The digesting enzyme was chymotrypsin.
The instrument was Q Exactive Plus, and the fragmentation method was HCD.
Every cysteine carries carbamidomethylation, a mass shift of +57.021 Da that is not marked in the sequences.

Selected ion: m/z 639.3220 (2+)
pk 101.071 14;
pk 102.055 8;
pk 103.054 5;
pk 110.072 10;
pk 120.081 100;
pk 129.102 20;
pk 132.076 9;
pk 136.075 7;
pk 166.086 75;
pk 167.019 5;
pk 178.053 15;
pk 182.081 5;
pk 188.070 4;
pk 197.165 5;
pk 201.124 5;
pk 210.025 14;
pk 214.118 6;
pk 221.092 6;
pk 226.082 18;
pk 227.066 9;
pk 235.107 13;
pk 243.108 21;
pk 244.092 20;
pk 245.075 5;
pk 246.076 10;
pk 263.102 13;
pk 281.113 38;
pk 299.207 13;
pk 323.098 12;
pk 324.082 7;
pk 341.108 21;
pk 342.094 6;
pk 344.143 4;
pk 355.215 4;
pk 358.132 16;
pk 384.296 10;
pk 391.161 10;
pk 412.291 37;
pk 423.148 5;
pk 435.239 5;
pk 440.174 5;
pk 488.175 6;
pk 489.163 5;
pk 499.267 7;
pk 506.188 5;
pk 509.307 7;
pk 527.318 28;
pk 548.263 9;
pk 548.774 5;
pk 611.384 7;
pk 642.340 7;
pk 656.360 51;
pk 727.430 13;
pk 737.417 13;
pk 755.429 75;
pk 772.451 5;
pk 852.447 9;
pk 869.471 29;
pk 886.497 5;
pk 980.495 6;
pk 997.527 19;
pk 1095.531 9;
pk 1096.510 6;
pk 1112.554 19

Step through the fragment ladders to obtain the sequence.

Converting the precursor at m/z 639.3220 (2+) to neutral mass gives 1276.629 Da.

b series read N-terminus first; origin at a proton (1.007):
b? 299.207: +298.200 = a gap that this step does not resolve
b? 412.291: +113.084 = L/I
b? 527.318: +115.027 = D
b? 656.360: +129.042 = E
b? 755.429: +99.069 = V
b? 869.471: +114.042 = N
b? 997.527: +128.056 = Q
b? 1112.554: +115.027 = D
Step from the last b ion to MH+ less water: 147.07 = F

These steps get as far as (298.200 Da)LDEVNQDF, leaving the gaps open. L is written for L/I.

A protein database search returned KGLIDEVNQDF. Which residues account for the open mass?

KGL accounts for the 298.200 gap (calc. 298.200).
Whole peptide: calculated 1276.630 Da, measured 1276.629.

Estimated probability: 0.99
Marked peaks: 101.071 is imm Q | 102.055 is imm E | 120.081 is imm F | 166.086 is y1 | 214.118 is internal-VN | 227.066 is internal-DE-H2O | 243.108 is internal-NQ | 244.092 is internal-QD | 245.075 is internal-DE | 263.102 is y2-H2O | 281.113 is y2 | 299.207 is b3 | 344.143 is internal-DEV | 384.296 is a4 | 391.161 is y3-H2O | 412.291 is b4 | 435.239 is b8 2+ | 499.267 is b9 2+ | 506.188 is y4-NH3 | 509.307 is b5-H2O | 527.318 is b5 | 548.263 is b10-NH3 2+ | 656.360 is b6 | 727.430 is a7 | 737.417 is b7-H2O | 755.429 is b7 | 852.447 is b8-NH3 | 869.471 is b8 | 980.495 is b9-NH3 | 997.527 is b9 | 1095.531 is b10-NH3 | 1112.554 is b10